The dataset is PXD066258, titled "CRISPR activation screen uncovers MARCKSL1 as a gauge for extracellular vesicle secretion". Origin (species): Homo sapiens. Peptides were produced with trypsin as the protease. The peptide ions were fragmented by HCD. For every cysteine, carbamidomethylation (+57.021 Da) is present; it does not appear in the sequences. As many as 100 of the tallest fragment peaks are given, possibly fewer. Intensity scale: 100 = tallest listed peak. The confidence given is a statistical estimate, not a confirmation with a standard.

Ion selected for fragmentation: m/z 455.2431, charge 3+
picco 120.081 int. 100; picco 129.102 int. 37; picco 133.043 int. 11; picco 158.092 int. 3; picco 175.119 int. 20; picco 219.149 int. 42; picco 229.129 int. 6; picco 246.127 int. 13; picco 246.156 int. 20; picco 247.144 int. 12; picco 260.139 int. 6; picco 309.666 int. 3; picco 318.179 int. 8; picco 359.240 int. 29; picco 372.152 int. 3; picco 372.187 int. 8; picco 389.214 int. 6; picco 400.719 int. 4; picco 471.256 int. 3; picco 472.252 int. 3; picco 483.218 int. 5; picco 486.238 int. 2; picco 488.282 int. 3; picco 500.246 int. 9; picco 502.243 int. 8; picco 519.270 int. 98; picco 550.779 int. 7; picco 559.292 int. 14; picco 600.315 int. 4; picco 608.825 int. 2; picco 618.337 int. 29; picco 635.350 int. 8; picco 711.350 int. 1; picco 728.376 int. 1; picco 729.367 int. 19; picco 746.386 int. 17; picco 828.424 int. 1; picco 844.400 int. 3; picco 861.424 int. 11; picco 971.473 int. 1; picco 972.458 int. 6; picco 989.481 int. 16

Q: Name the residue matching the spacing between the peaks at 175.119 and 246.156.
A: For a gap of 71.037, the match is alanine (A), with residue mass 71.037.

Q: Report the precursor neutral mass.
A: Subtract 1.00728 from the m/z and multiply the result by 3: 1362.707 Da.

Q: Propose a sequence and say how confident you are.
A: FVKQDQVCIAR (confident)

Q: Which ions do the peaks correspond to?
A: Imm-F (120.08), Imm-C(cam) (133.04), y1-NH3 (158.09), y1 (175.12), a2 (219.15), y2 (246.16), b2 (247.14), y4^2 (260.14), b5^2 (309.67), y3 (359.24), internal-QDQ (372.15), internal-KQD (372.19), internal-VKQD (471.26), y8-H2O^2 (486.24), internal-KQDQ (500.25), y4-NH3 (502.24), y4 (519.27), b9-H2O^2 (550.78), y9^2 (559.29), b5-H2O (600.32), y10^2 (608.83), b6-H2O (728.38), b6 (746.39), b7-NH3 (828.42), y7-NH3 (844.40), y7 (861.42), y8-H2O (971.47), y8-NH3 (972.46), y8 (989.48)

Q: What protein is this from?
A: Eukaryotic peptide chain release factor GTP-binding subunit ERF3B (GSPT2, Q8IYD1), residues 575 to 585; it is shared, with other genes numbering 1.

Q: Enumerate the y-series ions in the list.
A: y1, y2, y3, y4, y7, y8, y9 and y10.

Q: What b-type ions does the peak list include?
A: b2, b5 and b6.